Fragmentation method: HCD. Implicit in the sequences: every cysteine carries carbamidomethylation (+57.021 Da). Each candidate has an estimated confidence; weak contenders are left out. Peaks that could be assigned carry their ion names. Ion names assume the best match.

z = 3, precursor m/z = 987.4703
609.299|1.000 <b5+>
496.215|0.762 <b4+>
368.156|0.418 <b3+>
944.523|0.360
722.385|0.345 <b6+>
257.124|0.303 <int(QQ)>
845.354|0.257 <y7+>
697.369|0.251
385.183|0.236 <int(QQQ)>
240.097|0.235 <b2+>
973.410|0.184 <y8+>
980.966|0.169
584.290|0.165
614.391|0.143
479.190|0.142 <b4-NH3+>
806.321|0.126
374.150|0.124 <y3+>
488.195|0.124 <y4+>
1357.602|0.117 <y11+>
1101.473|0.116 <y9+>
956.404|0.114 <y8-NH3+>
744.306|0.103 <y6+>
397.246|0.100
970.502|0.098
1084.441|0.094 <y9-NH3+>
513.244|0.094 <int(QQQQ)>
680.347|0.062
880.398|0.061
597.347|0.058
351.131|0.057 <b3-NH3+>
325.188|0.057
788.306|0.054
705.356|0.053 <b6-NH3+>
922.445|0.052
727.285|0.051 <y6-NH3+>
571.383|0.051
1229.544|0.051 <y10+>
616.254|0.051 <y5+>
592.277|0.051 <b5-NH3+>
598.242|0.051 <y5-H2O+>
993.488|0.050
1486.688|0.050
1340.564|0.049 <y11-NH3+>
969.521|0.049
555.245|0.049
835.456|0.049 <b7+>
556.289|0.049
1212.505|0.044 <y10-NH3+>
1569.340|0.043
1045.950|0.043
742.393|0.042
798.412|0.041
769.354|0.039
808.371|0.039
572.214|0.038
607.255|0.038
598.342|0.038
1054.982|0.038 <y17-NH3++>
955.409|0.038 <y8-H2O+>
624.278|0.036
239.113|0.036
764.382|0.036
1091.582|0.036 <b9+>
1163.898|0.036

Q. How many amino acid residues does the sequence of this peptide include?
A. 24 residues long.

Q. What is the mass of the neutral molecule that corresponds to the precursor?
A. The expression (m/z − 1.00728) × 3 evaluates to 2959.389 Da.

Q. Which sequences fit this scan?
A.
- (pyro)-QQQQLLIQQQQQQQQQQTQQNHMS (almost certain)

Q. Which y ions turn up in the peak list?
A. y3, y4, y5, y6, y7, y8, y9, y10 and y11.

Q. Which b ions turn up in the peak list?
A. b2, b3, b4, b5, b6, b7 and b9.